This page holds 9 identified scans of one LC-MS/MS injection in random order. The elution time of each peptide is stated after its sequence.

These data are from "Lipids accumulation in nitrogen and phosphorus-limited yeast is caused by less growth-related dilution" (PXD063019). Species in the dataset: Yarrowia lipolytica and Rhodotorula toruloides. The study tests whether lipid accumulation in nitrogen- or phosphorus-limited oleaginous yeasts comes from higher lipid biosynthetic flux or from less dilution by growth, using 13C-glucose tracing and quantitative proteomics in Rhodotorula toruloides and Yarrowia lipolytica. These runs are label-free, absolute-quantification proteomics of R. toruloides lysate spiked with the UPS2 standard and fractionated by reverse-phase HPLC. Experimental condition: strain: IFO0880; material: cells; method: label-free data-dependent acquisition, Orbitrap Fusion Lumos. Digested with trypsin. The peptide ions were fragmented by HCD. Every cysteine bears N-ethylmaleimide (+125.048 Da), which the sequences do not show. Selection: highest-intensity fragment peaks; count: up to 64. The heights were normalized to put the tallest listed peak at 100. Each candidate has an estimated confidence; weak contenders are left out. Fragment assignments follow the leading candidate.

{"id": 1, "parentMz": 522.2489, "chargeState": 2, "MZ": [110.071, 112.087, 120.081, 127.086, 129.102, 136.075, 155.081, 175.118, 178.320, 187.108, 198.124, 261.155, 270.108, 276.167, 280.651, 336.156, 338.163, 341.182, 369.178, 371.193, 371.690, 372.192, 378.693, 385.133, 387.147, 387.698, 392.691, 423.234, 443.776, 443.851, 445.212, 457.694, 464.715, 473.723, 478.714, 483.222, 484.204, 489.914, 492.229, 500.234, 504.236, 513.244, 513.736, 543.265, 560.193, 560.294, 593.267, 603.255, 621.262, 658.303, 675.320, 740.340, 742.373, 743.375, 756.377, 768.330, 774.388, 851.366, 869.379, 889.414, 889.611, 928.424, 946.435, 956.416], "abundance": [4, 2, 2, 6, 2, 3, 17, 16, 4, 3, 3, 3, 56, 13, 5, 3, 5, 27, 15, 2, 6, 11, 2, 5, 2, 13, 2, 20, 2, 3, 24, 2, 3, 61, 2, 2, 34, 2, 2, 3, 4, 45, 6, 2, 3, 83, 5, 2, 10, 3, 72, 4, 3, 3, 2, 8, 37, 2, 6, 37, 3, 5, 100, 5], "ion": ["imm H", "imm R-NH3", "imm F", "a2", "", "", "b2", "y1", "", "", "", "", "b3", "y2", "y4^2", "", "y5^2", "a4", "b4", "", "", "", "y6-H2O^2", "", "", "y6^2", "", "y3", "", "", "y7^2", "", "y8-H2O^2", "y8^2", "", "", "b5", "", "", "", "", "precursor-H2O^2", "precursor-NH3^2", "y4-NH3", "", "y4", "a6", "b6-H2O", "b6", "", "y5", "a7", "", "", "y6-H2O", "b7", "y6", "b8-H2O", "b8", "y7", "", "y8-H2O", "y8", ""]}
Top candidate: PGDVDHFTR
Reliability: almost certain, 99%
Elution time: 22.3 minutes

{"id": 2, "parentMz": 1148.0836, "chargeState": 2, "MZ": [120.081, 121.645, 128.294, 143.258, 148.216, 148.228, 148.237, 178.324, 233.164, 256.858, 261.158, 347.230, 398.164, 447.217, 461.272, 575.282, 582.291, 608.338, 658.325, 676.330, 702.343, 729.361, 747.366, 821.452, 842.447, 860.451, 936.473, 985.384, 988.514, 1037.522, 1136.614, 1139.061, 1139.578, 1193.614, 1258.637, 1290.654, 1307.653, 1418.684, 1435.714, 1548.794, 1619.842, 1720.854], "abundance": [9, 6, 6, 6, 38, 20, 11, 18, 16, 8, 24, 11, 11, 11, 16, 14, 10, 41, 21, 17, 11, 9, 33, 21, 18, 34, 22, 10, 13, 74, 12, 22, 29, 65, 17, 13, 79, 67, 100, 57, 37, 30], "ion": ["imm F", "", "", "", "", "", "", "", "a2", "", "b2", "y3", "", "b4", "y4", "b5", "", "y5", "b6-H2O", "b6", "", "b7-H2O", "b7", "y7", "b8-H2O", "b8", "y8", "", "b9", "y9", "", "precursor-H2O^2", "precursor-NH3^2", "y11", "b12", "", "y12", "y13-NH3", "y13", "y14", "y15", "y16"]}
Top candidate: FLAN[+0.9840]QTAIQNGVTDNVFNSIK
Reliability: highly likely, 90%
Other candidates: FLANQ[+0.9840]TAIQNGVTDNVFNSIK - less likely, 5%
Elution time: 79.5 minutes

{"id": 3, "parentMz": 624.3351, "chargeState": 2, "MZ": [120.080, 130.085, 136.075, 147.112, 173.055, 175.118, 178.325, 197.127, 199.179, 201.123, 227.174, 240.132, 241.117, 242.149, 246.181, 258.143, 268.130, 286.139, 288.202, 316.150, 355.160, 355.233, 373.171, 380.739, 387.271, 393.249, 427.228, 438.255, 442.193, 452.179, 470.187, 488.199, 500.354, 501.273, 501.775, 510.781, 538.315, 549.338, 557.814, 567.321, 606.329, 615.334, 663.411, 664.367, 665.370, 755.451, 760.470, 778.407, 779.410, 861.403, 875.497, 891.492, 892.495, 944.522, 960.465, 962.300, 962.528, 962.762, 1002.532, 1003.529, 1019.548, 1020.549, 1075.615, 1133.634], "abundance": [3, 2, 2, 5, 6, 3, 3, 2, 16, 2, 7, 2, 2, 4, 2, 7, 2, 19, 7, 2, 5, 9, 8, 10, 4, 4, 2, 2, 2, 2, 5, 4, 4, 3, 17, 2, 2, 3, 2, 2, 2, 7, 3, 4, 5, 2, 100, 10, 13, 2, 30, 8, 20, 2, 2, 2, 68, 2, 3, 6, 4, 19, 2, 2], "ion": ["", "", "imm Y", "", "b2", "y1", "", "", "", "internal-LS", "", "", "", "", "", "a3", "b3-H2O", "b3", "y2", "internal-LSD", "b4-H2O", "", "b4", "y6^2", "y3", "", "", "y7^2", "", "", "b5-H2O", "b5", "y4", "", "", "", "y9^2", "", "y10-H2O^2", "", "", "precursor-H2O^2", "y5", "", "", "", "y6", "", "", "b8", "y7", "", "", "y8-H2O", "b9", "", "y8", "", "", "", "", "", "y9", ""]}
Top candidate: N[+0.9840]GLSDPYLVIR
Reliability: almost certain, 98%
Elution time: 69.4 minutes

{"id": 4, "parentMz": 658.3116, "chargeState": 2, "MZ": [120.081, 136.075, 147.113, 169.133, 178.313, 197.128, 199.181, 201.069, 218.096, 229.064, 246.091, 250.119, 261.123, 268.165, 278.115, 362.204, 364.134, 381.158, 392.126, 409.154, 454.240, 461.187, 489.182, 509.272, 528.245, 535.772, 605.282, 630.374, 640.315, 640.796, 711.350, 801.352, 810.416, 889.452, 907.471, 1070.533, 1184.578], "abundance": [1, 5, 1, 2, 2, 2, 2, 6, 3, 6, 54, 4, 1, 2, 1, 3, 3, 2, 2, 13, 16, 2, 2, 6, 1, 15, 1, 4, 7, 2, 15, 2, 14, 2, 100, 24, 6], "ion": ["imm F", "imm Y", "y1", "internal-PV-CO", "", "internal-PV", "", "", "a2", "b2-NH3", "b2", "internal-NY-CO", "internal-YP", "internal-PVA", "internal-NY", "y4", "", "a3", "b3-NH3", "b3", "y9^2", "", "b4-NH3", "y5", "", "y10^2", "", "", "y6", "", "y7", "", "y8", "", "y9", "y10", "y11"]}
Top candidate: MNYPVAMFGGTK
Reliability: almost certain, 99%
Elution time: 63.7 minutes

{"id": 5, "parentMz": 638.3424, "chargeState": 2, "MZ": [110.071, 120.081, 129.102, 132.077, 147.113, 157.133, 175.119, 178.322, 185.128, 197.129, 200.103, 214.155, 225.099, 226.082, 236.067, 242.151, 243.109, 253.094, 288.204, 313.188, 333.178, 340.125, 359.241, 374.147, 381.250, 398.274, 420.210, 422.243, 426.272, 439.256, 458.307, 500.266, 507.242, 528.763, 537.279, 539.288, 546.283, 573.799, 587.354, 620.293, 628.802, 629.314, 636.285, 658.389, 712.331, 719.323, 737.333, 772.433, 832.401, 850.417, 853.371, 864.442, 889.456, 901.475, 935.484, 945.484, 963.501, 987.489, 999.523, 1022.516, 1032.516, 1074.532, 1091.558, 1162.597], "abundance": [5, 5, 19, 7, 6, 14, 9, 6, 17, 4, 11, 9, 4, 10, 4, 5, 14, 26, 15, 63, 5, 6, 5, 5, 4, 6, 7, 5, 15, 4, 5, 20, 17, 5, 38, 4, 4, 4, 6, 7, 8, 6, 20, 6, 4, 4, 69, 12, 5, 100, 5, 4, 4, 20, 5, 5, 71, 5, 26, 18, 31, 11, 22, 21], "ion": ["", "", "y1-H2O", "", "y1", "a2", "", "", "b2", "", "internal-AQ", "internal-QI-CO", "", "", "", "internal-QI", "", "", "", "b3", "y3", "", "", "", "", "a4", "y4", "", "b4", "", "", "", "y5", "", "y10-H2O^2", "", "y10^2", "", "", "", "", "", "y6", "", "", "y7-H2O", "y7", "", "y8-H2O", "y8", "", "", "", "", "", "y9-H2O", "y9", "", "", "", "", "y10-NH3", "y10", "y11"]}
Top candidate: IAQILTESSGEK
Reliability: almost certain, 99%
Elution time: 40.3 minutes

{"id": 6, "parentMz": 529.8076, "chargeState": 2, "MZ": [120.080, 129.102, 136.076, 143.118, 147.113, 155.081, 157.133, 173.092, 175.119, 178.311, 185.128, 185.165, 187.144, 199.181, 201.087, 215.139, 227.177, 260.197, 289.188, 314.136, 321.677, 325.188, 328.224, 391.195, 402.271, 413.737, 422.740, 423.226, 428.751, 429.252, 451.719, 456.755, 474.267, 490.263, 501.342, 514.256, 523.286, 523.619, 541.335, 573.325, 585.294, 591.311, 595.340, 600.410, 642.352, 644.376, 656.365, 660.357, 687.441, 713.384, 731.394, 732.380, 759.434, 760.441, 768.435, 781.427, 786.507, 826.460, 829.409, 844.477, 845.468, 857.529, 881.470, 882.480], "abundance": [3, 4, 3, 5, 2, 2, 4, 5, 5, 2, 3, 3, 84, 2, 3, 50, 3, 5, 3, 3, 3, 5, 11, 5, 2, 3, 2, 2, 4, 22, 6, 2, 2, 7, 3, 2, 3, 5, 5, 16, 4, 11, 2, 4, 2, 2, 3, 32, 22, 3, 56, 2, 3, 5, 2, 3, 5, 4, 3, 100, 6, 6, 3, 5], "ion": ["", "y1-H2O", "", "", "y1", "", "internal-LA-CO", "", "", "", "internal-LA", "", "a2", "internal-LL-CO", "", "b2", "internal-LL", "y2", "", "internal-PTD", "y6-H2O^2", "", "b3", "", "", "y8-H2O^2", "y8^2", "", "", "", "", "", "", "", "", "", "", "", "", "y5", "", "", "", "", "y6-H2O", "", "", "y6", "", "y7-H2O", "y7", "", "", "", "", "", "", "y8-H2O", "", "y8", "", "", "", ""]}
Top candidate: TLLASPTDLK
Reliability: almost certain, 99%
Elution time: 52.0 minutes

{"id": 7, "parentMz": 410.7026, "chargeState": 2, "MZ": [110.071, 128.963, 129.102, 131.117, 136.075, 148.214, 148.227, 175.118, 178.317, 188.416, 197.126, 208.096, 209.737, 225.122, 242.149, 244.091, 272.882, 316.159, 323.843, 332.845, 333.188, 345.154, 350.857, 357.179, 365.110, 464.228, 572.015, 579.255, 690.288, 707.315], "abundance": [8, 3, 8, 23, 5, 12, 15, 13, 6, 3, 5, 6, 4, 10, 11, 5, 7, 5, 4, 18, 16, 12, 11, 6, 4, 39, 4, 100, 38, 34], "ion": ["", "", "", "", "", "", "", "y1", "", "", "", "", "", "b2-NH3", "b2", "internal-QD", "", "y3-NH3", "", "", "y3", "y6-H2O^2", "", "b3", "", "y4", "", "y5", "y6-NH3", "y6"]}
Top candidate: LQDMGTR
Reliability: almost certain, 99%
Elution time: 24.4 minutes

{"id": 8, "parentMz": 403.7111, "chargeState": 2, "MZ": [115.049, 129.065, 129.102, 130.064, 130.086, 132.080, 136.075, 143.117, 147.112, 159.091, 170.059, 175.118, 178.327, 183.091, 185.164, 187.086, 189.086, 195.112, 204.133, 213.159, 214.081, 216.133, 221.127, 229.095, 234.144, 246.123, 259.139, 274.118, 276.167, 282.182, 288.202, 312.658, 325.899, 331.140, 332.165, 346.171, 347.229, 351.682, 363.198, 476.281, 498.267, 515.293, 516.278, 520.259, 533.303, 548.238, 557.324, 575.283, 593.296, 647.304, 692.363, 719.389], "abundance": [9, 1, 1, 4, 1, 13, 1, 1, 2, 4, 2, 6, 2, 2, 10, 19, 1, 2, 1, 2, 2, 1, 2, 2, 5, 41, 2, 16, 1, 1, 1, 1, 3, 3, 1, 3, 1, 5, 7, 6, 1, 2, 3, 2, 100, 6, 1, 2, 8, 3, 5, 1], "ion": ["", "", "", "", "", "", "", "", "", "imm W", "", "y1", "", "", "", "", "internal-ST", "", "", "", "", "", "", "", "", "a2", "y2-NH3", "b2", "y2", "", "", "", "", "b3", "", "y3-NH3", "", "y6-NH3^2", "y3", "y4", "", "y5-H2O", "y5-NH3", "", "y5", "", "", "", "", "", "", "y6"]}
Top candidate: SWGLSTR
Reliability: almost certain, 99%
Elution time: 38.5 minutes

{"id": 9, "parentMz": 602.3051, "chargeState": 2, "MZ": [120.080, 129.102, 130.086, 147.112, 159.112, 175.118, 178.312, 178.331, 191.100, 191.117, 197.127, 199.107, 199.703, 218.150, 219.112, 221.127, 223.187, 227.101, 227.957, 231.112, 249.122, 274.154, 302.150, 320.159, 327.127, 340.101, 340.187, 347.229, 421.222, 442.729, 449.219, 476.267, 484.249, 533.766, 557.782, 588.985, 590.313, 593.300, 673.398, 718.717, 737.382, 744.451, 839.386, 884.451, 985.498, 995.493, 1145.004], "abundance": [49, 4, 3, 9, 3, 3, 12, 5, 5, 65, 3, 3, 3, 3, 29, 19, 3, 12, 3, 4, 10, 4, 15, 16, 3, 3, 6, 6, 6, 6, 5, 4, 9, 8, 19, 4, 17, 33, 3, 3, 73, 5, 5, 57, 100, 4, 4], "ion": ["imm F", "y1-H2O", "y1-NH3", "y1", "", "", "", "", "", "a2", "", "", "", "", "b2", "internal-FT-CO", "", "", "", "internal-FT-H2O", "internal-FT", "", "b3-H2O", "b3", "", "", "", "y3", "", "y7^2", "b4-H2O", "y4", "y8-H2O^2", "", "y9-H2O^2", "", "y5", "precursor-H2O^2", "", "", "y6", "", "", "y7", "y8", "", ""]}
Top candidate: AFTFFNESIK
Reliability: almost certain, 99%
Elution time: 71.6 minutes